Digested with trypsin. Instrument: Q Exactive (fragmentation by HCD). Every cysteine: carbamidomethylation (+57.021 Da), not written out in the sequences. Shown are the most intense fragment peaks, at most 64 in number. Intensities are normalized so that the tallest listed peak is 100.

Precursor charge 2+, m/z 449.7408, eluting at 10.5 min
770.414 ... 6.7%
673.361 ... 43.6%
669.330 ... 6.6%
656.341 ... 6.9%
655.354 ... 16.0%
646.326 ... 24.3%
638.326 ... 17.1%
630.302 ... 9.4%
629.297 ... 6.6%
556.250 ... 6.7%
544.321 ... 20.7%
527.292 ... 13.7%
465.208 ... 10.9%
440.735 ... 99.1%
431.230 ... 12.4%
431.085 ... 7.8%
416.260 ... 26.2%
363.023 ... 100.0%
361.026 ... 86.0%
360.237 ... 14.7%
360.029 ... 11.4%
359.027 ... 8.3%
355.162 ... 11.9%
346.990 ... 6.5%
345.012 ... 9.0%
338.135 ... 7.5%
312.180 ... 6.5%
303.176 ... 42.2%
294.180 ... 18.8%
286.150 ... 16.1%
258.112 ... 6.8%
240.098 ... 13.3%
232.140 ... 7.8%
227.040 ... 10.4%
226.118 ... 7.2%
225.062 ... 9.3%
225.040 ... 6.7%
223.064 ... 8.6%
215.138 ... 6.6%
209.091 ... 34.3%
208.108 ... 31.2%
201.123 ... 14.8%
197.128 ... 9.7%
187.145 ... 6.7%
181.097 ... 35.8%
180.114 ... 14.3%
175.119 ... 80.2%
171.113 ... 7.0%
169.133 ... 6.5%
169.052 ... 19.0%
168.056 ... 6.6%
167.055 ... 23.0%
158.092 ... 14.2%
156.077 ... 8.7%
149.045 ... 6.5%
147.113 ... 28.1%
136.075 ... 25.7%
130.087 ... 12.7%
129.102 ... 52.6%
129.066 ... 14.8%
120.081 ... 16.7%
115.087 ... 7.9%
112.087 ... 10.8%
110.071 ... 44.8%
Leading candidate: QPEQIQR
Estimated confidence: firm
Molecular formula: C37H63N13O13; Monoisotopic mass: 897.4668 Da; Mass error: +0.2 ppm; Bond coverage: 6 of 6; Order not shown by the fragments: none
Fragment assignments: imm. R-NH3 (112.087), y1-NH3 (158.092), y1 (175.119), b2-H2O (208.108), b2-NH3 (209.091), b2 (226.118), y2-NH3 (286.150), y2 (303.176), b3-NH3 (338.135), b3 (355.162), y3 (416.260), precursor-H2O++ (440.735), b4-H2O (465.208), y4-NH3 (527.292), y4 (544.321), y5-H2O (655.354), y5-NH3 (656.341), y5 (673.361), y6 (770.414)